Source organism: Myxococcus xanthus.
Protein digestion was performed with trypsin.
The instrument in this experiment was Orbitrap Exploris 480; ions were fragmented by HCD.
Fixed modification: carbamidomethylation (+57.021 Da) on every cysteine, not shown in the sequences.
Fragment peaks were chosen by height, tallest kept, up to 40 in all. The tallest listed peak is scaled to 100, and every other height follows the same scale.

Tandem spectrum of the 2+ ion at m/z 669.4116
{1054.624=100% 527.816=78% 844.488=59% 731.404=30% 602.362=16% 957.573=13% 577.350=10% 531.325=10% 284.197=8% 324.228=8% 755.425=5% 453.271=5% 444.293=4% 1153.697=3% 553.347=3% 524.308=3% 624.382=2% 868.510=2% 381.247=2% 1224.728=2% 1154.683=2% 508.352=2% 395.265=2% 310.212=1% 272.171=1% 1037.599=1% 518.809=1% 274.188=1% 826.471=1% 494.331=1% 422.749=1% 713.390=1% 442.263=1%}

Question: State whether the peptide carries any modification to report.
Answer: No, nothing to report.

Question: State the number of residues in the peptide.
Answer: 13 amino acid residues.

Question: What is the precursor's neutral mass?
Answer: Neutral mass = 2 × (m/z − 1.00728) = 1336.809 Da.

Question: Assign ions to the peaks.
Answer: 274.188 is y2; 444.293 is y4; 531.325 is y5; 602.362 is y6; 731.404 is y7; 844.488 is y8; 422.749 is y8(2+); 957.573 is y9; 1054.624 is y10; 527.816 is y10(2+); 1153.697 is y11; 577.350 is y11(2+); 1224.728 is y12; 284.197 is b3; 381.247 is b4; 494.331 is b5; 713.390 is y7-H2O; 826.471 is y8-H2O; 1037.599 is y10-NH3; 518.809 is y10-H2O(2+); 310.212 is int(VPI); 324.228 is int(PIL); 453.271 is int(PILE); 524.308 is int(PILEA)

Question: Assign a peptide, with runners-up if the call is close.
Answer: LAVPILEASGLVR, probability 99%

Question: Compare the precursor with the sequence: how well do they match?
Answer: Error +0.6 ppm vs. calculated m/z 669.4112.

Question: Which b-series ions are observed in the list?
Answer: b3, b4 and b5.

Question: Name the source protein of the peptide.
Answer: diguanylate cyclase (HNV28_36875, A0A7Y4IR32), residues 315 to 327; number of other genes with the same peptide: 1.

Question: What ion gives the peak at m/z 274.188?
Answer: Identity of m/z 274.188: y2 - the last 2 residues (VR), charge 1+.